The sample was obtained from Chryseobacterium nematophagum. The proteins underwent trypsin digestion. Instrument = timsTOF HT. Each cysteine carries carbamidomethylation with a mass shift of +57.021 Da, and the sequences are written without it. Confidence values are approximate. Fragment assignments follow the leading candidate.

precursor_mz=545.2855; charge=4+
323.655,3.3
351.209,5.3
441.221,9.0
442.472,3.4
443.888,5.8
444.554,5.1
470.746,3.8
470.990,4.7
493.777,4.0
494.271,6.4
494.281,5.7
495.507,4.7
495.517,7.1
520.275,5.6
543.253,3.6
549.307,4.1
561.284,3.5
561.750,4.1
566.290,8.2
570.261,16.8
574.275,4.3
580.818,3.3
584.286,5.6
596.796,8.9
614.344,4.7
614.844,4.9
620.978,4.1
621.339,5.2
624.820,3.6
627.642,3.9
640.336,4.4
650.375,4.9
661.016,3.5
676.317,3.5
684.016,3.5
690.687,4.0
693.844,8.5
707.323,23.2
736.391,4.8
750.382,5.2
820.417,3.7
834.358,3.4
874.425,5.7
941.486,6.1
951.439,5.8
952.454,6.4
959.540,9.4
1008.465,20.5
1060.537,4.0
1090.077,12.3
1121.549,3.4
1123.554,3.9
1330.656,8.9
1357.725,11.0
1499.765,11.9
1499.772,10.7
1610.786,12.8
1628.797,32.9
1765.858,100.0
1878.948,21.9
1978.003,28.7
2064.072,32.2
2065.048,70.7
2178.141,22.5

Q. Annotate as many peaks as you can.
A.
- 1765.858: y15
- 2065.048: y18
- 1628.797: y14
- 1978.003: y17
- 707.323: y5
- 1878.948: y16
- 1008.465: y8
- 570.261: y4
- 1610.786: y14-18
- 1499.765: y13
- 441.221: y3
- 596.796: y10^2+
- 693.844: y12^2+
- 951.439: y7
- 443.888: y11^3+
- 874.425: y15-18^2+
- 750.382: y13^2+
- 614.844: b12^2+ isotope
- 614.344: b12^2+
- 493.777: b9^2+
- 820.417: y6
- 561.284: y9^2+
- 1121.549: y9

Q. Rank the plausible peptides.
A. ISVIHEIGHALGMIHEHQ(deam)R [firm]

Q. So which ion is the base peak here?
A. Ion: y15. m/z: 1765.858. Corresponds to the last 15 residues (HEIGHALGMIHEHQR), charge 1+.

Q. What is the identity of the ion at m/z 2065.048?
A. The peak at m/z 2065.048 belongs to y18, i.e. the last 18 residues (SVIHEIGHALGMIHEHQR), charge 1+.